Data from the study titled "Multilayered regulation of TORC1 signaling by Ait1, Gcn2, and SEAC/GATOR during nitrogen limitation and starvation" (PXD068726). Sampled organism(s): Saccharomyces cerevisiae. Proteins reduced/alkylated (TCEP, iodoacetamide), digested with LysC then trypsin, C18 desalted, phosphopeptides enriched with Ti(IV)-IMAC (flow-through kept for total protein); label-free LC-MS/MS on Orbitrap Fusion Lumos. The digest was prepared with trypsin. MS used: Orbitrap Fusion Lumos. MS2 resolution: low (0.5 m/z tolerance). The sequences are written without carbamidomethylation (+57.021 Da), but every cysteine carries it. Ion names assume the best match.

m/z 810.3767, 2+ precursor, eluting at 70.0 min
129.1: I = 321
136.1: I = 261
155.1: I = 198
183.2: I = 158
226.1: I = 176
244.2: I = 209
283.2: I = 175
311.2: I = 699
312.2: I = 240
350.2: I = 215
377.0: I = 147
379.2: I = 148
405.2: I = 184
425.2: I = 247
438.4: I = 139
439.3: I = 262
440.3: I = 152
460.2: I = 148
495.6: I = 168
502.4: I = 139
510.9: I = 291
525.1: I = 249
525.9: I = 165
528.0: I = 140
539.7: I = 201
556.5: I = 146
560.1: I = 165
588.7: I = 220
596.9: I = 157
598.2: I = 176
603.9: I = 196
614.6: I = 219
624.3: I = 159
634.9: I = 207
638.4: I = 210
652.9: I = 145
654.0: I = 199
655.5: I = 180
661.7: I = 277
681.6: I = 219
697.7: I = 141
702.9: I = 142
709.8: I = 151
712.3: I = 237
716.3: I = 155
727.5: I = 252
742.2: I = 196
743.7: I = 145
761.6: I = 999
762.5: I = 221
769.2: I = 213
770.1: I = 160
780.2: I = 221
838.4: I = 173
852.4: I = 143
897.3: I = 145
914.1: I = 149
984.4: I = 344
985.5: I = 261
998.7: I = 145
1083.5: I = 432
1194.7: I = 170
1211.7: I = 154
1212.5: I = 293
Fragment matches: y5 at 525.1, y7 +DE at 769.2, y8 +K at 897.3, y9 +S at 984.4, y10 +V at 1083.5, y11 +Q at 1211.7, y1-H2O at 129.1, b2-H3PO4 at 183.2, b3-H3PO4 at 311.2, b4-H3PO4 at 439.3, prec-H3PO4++ at 761.6, y9 iso1 at 985.5
Candidate: S[Phospho]LQQVSKDESSGFK
Estimated probability: 0.99
Protein: Uncharacterized protein YDR239C (YDR239C, Q03780) | Observed mass: 1618.739 Da | Order taken from the database: S1-Q3, D8-E9, S10-K14